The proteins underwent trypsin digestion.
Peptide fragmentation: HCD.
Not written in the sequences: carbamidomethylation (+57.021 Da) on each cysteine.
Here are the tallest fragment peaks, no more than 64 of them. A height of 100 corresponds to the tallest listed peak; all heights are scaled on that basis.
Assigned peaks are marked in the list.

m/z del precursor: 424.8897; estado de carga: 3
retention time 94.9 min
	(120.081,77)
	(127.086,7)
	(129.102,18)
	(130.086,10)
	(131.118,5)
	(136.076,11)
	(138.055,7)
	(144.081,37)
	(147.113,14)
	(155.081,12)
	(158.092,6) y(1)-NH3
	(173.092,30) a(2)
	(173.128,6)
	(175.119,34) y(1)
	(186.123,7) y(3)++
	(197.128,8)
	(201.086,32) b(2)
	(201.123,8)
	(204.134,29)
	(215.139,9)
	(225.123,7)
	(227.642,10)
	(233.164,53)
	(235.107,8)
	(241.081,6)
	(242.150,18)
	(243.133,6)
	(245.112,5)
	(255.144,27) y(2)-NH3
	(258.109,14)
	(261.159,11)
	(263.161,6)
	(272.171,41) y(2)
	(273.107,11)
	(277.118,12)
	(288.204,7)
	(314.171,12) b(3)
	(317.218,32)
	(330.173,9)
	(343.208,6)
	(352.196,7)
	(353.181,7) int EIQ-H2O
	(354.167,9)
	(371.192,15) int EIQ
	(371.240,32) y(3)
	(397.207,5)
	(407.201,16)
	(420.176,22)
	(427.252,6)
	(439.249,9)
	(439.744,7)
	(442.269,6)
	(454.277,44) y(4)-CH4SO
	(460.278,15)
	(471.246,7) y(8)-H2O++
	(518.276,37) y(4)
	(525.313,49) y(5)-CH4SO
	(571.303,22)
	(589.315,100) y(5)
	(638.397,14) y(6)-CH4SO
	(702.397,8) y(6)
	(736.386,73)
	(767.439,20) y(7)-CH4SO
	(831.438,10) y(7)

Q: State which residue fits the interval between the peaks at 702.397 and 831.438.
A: The difference is 129.041, which corresponds to glutamate (E), residue mass 129.043.

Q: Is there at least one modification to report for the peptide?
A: Yes, namely oxidation on M8.

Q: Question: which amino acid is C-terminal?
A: Arginine (R).

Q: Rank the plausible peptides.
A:
#1 AEIQELAM(ox)VPR, probability 0.99

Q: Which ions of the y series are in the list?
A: y1, y2, y3, y4, y5, y6 and y7.